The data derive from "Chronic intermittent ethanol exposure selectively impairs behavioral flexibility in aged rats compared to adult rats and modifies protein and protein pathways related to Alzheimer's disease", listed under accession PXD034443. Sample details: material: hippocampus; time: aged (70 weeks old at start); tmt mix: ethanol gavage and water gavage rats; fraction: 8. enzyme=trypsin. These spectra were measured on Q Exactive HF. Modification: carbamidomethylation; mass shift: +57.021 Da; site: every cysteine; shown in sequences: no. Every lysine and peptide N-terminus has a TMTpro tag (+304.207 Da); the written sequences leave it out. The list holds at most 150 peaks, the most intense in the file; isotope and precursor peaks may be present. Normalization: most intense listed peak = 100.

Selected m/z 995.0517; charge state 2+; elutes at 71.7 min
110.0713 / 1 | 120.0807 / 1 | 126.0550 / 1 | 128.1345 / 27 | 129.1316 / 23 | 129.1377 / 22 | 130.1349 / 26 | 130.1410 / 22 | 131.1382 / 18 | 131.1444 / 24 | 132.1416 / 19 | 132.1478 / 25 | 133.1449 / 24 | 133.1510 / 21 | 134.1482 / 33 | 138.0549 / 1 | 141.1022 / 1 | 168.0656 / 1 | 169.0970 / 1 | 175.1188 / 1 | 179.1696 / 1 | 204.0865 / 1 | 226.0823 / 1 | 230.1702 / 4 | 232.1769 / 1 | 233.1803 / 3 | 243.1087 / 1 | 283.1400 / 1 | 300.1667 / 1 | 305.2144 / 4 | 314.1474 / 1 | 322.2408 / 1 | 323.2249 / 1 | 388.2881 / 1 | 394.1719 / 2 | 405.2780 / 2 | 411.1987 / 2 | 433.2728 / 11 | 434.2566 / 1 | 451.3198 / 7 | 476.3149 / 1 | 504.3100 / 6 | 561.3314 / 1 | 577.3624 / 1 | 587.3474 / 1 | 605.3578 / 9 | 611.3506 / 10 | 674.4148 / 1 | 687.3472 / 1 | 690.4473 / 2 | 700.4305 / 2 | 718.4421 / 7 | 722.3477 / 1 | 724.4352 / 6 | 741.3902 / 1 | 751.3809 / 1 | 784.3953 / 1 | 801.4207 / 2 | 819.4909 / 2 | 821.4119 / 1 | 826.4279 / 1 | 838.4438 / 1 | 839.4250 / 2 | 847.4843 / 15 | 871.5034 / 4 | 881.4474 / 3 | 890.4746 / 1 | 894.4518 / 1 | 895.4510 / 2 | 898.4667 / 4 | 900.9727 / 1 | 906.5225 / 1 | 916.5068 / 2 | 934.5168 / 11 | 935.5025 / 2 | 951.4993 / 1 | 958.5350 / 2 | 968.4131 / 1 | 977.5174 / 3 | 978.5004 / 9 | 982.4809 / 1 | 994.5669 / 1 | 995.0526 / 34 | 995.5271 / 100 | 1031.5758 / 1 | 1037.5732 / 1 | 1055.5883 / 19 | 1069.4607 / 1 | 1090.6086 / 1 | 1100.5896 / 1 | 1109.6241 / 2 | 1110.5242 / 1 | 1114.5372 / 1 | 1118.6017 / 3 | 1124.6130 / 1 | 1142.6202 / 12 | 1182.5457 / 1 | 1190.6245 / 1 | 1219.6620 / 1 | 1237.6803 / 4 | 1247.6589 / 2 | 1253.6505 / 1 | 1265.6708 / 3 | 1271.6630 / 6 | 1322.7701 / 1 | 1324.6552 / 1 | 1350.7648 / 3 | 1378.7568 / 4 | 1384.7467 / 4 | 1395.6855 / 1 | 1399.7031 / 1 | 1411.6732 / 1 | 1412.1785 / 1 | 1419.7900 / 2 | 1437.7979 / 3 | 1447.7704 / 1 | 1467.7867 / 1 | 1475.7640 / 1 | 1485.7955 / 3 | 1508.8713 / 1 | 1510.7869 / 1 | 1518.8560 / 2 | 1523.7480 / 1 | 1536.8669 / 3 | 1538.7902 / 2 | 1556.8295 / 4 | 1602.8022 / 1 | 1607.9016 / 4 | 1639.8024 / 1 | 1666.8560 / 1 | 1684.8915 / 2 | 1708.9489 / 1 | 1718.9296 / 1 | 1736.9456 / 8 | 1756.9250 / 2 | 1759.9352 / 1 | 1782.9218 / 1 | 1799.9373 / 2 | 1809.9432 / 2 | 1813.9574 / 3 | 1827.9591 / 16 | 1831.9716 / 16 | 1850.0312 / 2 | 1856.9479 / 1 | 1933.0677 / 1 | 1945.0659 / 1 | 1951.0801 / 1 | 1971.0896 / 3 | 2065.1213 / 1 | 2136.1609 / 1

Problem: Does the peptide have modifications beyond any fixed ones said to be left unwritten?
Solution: Nope.

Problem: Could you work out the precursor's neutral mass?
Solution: Applying (m/z − 1.00728) × 2 yields 1988.089 Da.

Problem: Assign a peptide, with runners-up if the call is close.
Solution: QATLESPSFLCK
Confidence in the match: almost certain, 99%

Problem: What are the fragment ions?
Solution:
  995.0526 prec 2+
  134.1482 reporter ion
  128.1345 reporter ion
  130.1349 reporter ion
  132.1478 reporter ion
  133.1449 reporter ion
  131.1444 reporter ion
  129.1316 reporter ion
  129.1377 reporter ion
  130.1410 reporter ion
  133.1510 reporter ion
  1055.5883 y6
  132.1416 reporter ion
  131.1382 reporter ion
  847.4843 b5
  1142.6202 y7
  934.5168 b6
  433.2728 b1
  611.3506 y2
  605.3578 b3
  451.3198 y1
  718.4421 b4
  724.4352 y3
  1271.6630 y8
  504.3100 b2
  1556.8295 y11
  305.2144 whole tag
  871.5034 y4
  1237.6803 a9
  1378.7568 b10
  1384.7467 y9
  1485.7955 y10
  1350.7648 a10
  1265.6708 b9
  1118.6017 b8
  405.2780 a1
  916.5068 b6-H2O
  819.4909 a5
  1247.6589 b9-H2O
  1538.7902 b11
  700.4305 b4-H2O
  690.4473 a4
  958.5350 y5
  906.5225 a6
  120.0807 imm. F
  476.3149 a2
  1253.6505 y8-H2O
  577.3624 a3
  587.3474 b3-H2O
  1100.5896 b8-H2O
  1037.5732 y6-H2O
  1510.7869 a11
  1124.6130 y7-H2O
  1467.7867 y10-H2O
  1031.5758 b7
  1090.6086 a8

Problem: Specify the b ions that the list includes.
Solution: b1, b2, b3, b4, b5, b6, b7, b8, b9, b10 and b11.

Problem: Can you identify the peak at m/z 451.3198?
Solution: The ion observed at m/z 451.3198 is y1. It represents the last residue (K), charge 1+.